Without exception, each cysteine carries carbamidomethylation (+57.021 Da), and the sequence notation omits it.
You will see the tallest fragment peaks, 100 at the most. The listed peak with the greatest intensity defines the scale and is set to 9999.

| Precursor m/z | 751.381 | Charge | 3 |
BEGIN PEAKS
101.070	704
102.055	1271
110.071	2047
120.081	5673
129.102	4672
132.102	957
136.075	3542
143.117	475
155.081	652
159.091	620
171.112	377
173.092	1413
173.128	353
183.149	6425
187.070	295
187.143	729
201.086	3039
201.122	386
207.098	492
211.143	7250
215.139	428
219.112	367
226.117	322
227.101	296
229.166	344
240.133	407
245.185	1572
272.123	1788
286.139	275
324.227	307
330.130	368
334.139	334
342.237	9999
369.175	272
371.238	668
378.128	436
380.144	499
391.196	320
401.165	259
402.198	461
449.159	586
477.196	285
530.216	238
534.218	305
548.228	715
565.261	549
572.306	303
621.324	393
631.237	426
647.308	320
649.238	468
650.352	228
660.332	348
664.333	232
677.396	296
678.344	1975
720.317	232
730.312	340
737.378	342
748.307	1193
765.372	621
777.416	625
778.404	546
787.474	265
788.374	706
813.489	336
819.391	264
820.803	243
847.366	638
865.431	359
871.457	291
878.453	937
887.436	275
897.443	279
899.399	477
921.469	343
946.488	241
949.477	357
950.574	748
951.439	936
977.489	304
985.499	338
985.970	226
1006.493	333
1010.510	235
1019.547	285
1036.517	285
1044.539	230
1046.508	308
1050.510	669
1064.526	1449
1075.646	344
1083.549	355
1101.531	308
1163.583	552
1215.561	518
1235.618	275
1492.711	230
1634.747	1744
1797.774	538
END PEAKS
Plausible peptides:
1. AEAFDDVVGETVGKTDYIPLL | 0.99
Mods: none
Theoretical neutral mass: 2251.1260 Da
Share of listed intensity explained: 41%
Bonds covered: 9 of 20
Observed mass: 2251.121 Da
Fragment annotation:
- 132.102: y1
- 245.185: y2
- 342.237: y3
- 201.086: b2
- 272.123: b3
- 534.218: b5
- 649.238: b6
- 748.307: b7
- 1634.747: b16
- 324.227: y3-18
- 631.237: b6-18
- 173.092: a2
- 720.317: a7
- 286.139: int. VGE
- 330.130: int. DDV
- 334.139: int. AFD
- 378.128: int. FDD
- 380.144: int. TDY
- 402.198: int. GKTD
- 477.196: int. FDDV
- 102.055: immonium E
- 120.081: immonium F
- 136.075: immonium Y

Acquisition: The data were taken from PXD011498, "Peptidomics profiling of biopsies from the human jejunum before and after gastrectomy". Source organism: Homo sapiens. The study asks whether the peptide hormone content of the human jejunum changes after total gastrectomy, which could explain the raised plasma GLP-1 and PYY seen after surgery. Jejunal biopsies taken at surgery were compared with endoscopic biopsies from the same site after surgery, using intact-peptide LC-MS/MS. Sample conditions: material: jejunum biopsy tissue; extract: peptides, guanidine HCl homogenate, acetonitrile precipitation, HLB solid phase extraction, reduced and alkylated. Take into account that no protease digestion was applied to these peptides. The instrument in this experiment was Q Exactive.